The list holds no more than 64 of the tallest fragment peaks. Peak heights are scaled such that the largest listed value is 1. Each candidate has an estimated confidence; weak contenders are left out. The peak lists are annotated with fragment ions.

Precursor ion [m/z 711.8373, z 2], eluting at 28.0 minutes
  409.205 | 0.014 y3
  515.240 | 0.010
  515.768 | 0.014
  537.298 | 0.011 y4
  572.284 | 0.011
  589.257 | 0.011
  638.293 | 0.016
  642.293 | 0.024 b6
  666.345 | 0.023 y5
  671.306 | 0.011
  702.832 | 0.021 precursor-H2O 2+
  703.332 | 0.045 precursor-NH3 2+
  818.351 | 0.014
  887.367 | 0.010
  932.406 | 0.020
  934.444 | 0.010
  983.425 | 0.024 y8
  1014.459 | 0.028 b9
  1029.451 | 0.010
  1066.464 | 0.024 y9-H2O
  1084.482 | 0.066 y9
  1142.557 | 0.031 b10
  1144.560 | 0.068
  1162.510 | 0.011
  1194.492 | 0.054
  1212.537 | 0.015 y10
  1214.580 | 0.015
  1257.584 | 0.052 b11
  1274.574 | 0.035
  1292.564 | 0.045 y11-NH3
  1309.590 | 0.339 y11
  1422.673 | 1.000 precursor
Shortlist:
1. LPQTSDDEKKDF (99%)
PTMs: none
Monoisotopic mass: 1421.6674 Da
Precursor mass error: -5.2 ppm
Matched intensity: 85%
Bonds covered: 10 of 11
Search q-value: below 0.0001
Organism: Homo sapiens
Neutral mass: 1421.660 Da
Residues the ladder does not order: S5-D6

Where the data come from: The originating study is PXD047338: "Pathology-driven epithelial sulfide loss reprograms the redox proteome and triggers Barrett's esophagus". The sample comes from Homo sapiens. The sample: material: esophageal biopsy. The proteins were cleaved with trypsin. The data come from timsTOF Pro 2.